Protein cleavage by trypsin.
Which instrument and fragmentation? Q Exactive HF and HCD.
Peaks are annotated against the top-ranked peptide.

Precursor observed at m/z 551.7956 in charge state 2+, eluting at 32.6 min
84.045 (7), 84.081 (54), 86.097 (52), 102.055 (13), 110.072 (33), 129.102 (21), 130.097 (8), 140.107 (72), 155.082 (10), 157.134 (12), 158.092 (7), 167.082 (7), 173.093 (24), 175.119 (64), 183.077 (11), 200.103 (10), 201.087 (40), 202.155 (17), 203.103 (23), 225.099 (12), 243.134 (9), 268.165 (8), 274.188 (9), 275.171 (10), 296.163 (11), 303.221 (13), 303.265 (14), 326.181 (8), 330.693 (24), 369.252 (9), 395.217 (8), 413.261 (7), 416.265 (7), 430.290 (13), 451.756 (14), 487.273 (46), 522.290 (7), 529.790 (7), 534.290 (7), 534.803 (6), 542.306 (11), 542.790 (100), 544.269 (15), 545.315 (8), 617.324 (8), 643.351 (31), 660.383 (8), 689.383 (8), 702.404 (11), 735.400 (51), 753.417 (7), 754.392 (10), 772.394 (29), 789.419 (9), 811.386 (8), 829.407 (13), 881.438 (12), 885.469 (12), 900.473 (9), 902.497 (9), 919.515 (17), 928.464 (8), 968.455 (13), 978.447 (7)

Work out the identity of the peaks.
y1 +R at 175.119, y2 +V at 274.188, y3 +R at 430.290, y5 +TE at 660.383, y5 2+ at 330.693, y6 +E at 789.419, y6 2+ at 395.217, y7 +L at 902.497, y7 2+ at 451.756, y8 2+ +A at 487.273, b2 +EA at 201.087, b5 +LET at 544.269, b7 +ER at 829.407, b8 +V at 928.464, y1-NH3 at 158.092, y3-NH3 at 413.261, y4-NH3 at 542.306, y5-NH3 at 643.351, y6-NH3 at 772.394, y7-NH3 at 885.469, b2-H2O at 183.077, b3-H2O at 296.163, b7-H2O at 811.386, a1 at 102.055, a2 at 173.093, precursor-H2O 2+ at 542.790, internal LE at 243.134, Imm-E-H2O at 84.045, Imm-L/I at 86.097

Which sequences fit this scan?
EALETERVR
Match probability: 0.99